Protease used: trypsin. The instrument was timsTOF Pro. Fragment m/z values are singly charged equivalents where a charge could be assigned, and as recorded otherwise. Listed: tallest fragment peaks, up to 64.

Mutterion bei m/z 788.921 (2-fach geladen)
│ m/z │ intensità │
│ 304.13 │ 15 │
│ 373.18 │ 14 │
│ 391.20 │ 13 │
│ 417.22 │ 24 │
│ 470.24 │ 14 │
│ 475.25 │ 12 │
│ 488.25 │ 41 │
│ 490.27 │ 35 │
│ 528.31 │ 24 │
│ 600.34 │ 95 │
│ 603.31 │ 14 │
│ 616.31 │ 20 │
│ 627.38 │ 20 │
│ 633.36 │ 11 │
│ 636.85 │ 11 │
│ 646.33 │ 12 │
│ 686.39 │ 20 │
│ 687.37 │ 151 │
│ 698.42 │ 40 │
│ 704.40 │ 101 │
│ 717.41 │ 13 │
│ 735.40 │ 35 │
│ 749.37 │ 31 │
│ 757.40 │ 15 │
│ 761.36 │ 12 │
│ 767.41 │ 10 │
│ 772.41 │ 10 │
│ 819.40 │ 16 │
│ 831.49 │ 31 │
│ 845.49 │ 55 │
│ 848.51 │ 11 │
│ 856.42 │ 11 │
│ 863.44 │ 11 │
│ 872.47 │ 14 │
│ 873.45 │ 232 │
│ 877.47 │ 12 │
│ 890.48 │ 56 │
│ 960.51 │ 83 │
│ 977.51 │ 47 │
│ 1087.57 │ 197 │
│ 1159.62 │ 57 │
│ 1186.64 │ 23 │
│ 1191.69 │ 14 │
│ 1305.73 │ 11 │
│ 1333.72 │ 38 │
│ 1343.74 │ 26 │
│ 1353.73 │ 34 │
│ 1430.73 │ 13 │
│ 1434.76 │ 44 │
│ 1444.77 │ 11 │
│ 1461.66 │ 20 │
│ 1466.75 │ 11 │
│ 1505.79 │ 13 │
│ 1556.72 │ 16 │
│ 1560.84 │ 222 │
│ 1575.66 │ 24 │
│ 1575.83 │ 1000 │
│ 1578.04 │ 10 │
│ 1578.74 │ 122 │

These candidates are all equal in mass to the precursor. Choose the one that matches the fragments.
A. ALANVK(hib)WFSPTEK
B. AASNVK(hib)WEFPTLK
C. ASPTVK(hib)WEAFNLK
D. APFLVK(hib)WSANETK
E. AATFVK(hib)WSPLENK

It's E: AATFVK(hib)WSPLENK. Matched b and y ions: 2 for A, 3 for B, 2 for C, 3 for D and 14 for E.

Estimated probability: 90%
Ion assignments: 373.18 -> b4-H2O, 391.20 -> b4, 470.24 -> int. K(hib)WS-H2O, 488.25 -> int. K(hib)WS, 490.27 -> b5, 600.34 -> y5, 686.39 -> b6-H2O, 687.37 -> y6, 704.40 -> b6, 856.42 -> y7-NH3, 872.47 -> b7-H2O, 873.45 -> y7, 890.48 -> b7, 977.51 -> b8, 1087.57 -> y8, 1186.64 -> y9, 1333.72 -> y10, 1430.73 -> b12, 1434.76 -> y11, 1505.79 -> y12